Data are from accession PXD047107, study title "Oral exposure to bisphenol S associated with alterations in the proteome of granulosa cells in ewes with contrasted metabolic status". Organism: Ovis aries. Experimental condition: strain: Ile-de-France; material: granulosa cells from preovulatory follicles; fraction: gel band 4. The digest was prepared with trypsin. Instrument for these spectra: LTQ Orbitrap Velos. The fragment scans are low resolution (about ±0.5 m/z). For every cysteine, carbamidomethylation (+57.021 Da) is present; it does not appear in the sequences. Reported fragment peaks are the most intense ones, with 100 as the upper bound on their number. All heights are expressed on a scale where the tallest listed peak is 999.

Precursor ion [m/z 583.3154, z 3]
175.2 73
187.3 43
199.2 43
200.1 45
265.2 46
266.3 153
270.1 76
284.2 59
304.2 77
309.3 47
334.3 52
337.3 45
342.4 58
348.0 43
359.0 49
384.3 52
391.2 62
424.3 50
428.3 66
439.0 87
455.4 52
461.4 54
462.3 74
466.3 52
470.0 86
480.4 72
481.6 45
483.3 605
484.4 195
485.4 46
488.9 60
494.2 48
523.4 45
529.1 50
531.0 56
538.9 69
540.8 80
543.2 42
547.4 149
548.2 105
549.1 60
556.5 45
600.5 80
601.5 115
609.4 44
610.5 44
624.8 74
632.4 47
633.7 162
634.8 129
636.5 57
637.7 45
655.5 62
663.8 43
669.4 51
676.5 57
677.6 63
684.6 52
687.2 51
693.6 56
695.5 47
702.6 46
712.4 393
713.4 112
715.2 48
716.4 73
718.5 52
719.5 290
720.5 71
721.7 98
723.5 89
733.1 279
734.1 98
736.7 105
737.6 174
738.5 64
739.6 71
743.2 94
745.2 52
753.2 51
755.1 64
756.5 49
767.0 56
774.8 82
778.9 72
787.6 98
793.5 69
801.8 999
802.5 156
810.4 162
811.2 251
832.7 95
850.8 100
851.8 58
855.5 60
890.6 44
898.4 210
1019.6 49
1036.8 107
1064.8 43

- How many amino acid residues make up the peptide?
  Its length is 14 residues.

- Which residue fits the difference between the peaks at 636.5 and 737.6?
  Measured gap 101.1 versus residue mass 101.0: a match to threonine (T).

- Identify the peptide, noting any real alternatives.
  - RNPDTQWITRPVHK 99%

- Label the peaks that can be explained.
  - 266.3: y2-H2O
- 284.2: y2
- 480.4: y4
- 483.3: b4
- 484.4: b4 13C
- 633.7: y10++
- 636.5: y5
- 712.4: b6
- 713.4: b6 13C
- 719.5: y6-H2O
- 733.1: b12++
- 737.6: y6
- 738.5: y6 13C
- 787.6: y13-H2O++
- 801.8: b13++
- 850.8: y7
- 851.8: y7 13C
- 898.4: b7
- 1036.8: y8

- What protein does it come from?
  Ribosomal protein L15 (JEQ12_016286, A0A836D1K7), residues 144 to 157; number of other genes with the same peptide: 2.

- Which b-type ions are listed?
  b4, b6, b7, b12 and b13.

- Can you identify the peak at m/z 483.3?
  m/z 483.3 = b4; the first 4 residues (RNPD), charge 1+.